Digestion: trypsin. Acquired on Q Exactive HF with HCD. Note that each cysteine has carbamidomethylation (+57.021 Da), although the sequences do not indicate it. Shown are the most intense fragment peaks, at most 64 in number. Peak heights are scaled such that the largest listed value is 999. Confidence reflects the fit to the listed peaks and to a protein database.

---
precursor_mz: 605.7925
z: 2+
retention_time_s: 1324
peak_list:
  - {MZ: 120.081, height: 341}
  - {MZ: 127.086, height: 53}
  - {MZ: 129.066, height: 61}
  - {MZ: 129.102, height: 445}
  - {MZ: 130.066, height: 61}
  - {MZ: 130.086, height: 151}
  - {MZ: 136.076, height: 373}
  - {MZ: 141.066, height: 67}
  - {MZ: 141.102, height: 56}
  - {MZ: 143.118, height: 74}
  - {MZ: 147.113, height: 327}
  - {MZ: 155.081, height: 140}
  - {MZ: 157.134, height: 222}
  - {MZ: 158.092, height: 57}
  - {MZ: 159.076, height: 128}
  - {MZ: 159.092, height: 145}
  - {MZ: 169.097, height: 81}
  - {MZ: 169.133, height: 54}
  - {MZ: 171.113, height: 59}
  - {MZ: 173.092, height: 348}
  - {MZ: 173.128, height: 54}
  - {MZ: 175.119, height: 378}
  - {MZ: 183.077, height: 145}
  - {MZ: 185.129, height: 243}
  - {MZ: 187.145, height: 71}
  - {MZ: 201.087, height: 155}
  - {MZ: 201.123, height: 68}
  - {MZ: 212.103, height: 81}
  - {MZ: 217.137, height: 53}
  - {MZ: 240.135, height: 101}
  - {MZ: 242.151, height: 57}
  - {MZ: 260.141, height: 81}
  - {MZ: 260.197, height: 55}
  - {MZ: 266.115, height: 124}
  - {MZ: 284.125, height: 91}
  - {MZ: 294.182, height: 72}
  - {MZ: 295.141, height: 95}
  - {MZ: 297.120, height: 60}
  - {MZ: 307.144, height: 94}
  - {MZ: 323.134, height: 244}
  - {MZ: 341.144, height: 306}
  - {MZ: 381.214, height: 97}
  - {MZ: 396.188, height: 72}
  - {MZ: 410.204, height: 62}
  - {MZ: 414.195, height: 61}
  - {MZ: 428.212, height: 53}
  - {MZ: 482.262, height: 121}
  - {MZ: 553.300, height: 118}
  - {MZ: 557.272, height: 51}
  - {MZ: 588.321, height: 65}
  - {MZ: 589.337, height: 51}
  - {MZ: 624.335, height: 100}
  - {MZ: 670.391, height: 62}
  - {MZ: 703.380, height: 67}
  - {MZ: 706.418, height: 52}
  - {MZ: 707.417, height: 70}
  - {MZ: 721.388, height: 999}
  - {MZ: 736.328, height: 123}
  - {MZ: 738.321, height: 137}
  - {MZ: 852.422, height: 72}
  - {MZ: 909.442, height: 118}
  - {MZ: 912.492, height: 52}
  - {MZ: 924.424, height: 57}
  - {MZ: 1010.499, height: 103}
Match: EATGMPAATSFK (99%)
Theoretical neutral mass: 1209.5700 Da | Error: +0.4 ppm | Cleavages seen: 10 of 11 | Neutral mass: 1209.570 Da | Order not fixed by the main ion series: E1-A2
Matched peaks: 147.113 y1; 294.182 y2; 381.214 y3; 482.262 y4; 553.300 y5; 624.335 y6; 721.388 y7; 852.422 y8; 909.442 y9; 1010.499 y10; 201.087 b2; 129.102 y1-H2O; 130.086 y1-NH3; 703.380 y7-H2O; 183.077 b2-H2O; 284.125 b3-H2O; 341.144 b4-H2O; 173.092 a2; 141.066 internal TG-H2O; 141.102 internal PA-CO; 159.076 internal TG; 169.097 internal PA; 240.135 internal PAA; 428.212 internal PAATS; 120.081 Imm-F